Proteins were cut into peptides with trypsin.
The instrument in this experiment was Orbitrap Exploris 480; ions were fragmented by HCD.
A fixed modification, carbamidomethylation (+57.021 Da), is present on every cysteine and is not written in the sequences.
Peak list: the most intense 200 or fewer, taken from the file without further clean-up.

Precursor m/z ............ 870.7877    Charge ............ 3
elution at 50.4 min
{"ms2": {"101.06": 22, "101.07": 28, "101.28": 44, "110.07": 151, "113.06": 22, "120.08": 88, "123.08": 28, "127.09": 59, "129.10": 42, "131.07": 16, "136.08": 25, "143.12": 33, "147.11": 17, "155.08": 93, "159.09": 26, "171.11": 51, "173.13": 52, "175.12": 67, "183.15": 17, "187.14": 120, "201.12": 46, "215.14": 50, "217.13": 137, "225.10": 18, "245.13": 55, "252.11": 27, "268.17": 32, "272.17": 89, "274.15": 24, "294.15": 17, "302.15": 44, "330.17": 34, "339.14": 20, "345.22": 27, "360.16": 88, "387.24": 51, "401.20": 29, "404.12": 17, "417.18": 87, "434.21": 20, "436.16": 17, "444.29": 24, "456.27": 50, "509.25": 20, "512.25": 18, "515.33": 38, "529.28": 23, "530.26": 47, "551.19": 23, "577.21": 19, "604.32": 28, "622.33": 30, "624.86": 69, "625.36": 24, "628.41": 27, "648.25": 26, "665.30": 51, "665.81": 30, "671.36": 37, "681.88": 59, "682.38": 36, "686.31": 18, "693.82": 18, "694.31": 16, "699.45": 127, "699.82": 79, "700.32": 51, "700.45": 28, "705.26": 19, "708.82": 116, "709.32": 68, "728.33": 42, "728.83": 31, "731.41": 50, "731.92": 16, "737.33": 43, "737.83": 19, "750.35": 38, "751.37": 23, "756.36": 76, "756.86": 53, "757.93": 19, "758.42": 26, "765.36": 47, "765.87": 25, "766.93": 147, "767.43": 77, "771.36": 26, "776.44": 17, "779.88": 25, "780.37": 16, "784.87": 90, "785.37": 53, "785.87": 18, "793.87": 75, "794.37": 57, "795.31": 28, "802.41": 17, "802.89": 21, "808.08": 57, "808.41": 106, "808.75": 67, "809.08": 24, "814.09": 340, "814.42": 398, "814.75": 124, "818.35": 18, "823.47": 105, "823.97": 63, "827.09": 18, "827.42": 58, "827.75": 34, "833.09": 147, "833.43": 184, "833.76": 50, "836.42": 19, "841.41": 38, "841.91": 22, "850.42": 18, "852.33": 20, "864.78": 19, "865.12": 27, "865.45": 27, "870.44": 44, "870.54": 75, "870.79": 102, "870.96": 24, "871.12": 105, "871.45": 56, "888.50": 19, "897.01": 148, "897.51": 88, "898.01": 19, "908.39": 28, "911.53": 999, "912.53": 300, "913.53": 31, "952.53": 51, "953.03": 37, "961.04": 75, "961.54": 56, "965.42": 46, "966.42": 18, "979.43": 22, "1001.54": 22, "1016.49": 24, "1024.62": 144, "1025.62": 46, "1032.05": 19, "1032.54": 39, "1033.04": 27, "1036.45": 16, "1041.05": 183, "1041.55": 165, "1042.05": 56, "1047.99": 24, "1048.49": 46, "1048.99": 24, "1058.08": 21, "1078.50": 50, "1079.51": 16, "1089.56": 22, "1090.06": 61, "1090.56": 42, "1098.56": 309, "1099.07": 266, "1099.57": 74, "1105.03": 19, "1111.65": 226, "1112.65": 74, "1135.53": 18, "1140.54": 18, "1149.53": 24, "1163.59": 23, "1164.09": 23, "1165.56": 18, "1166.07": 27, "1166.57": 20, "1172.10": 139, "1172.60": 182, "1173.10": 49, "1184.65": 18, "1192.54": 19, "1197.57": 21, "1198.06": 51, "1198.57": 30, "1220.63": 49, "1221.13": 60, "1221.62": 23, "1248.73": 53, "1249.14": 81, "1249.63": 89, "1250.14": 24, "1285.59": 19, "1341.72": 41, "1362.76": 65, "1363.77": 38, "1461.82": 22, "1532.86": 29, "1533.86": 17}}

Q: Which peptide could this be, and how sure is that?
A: IGPFDCQFIAVNHSIPDALAVAVR, very high

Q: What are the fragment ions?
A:
911.53 → y9
814.42 → y22^3+ isotope
814.09 → y22^3+
1098.56 → y20^2+
912.53 → y9 isotope
1099.07 → y20^2+ isotope
1111.65 → y11
833.43 → y23^3+ isotope
1041.05 → y19^2+
1172.60 → y21^2+ isotope
1041.55 → y19^2+ isotope
110.07 → imm H
897.01 → y17^2+
766.93 → y15^2+
833.09 → y23^3+
1024.62 → y10
1172.10 → y21^2+
217.13 → internal PF-CO
699.45 → y7
814.75 → y22^3+ 2nd isotope
823.47 → y16^2+
871.12 → parent^3+ isotope
870.79 → parent^3+
155.08 → internal GP
784.87 → b14-H2O^2+
1249.63 → y23^2+ isotope
360.16 → internal PFD
120.08 → imm F
897.51 → y17^2+ isotope
417.18 → internal GPFD
1249.14 → y23^2+
767.43 → y15^2+ isotope
793.87 → b14^2+
961.04 → y18^2+
1112.65 → y11 isotope
1099.57 → y20^2+ 2nd isotope
624.86 → y12^2+
175.12 → y1
823.97 → y16^2+ isotope
1090.06 → y20-NH3^2+
1221.13 → y22^2+ isotope
681.88 → y13^2+
127.09 → internal GP-CO
794.37 → b14^2+ isotope
871.45 → parent^3+ 2nd isotope
961.54 → y18^2+ isotope
1042.05 → y19^2+ 2nd isotope
245.13 → internal PF
785.37 → b14-H2O^2+ isotope
173.13 → internal SI-CO
171.11 → b2
952.53 → y18-NH3^2+
833.76 → y23^3+ 2nd isotope
456.27 → y9^2+
731.41 → y14^2+
1078.50 → b9
1173.10 → y21^2+ 2nd isotope
1220.63 → y22^2+
530.26 → b5
965.42 → b8
1025.62 → y10 isotope
201.12 → internal SI
302.15 → internal GPF
1090.56 → y20-NH3^2+ isotope
1032.54 → y19-NH3^2+
841.41 → b15-H2O^2+
515.33 → y5
750.35 → b13^2+
953.03 → y18-NH3^2+ isotope
682.38 → y13^2+ isotope
143.12 → a2
268.17 → b3
913.53 → y9 2nd isotope
1532.86 → y15
795.31 → internal PFDCQF
700.45 → y7 isotope
101.07 → imm Q
865.12 → parent-H2O^3+ isotope
1033.04 → y19-NH3^2+ isotope
252.11 → internal NH
628.41 → y6
865.45 → parent-H2O^3+ 2nd isotope
345.22 → y3
648.25 → internal PFDCQ
758.42 → y15-NH3^2+
1149.53 → b10
1250.14 → y23^2+ 2nd isotope
625.36 → y12^2+ isotope
444.29 → y4
1163.59 → y21-NH3^2+
1221.62 → y22^2+ 2nd isotope
551.19 → internal FDCQ
1164.09 → y21-NH3^2+ isotope
841.91 → b15-H2O^2+ isotope
1089.56 → y20-H2O^2+
1461.82 → y14
339.14 → internal NHS
757.93 → y15-H2O^2+
888.50 → y17-NH3^2+
864.78 → parent-H2O^3+
1032.05 → y19-H2O^2+
898.01 → y17^2+ 2nd isotope
818.35 → b7
512.25 → b5-H2O
785.87 → b14-H2O^2+ 2nd isotope
225.10 → internal HS
850.42 → b15^2+
966.42 → b8 isotope
436.16 → internal CQF
1533.86 → y15 isotope
404.12 → internal DCQ
731.92 → y14^2+ isotope
1079.51 → b9 isotope